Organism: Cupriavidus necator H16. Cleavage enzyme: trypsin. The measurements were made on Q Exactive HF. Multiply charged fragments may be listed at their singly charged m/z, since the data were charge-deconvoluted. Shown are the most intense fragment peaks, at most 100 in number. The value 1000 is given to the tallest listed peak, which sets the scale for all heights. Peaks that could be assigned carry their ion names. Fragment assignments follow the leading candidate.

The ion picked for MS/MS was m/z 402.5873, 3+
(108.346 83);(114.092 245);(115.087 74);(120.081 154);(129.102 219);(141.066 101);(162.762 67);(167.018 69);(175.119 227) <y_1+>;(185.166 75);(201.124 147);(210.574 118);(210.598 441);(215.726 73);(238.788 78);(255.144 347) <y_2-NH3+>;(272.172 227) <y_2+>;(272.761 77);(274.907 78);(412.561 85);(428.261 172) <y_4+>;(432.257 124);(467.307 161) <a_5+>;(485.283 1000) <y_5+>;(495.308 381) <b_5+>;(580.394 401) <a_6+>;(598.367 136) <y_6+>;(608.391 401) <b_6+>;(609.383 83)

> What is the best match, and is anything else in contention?
RPVAALLGGVPR
Confidence: high

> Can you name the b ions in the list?
b5 and b6.

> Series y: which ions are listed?
y1, y2, y4, y5 and y6.

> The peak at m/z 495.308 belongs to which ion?
The annotation at m/z 495.308 is b_5+, which stands for the first 5 residues (RPVAA), charge 1+.

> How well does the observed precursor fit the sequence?
Calculated m/z 402.5874 implies an error of -0.3 ppm.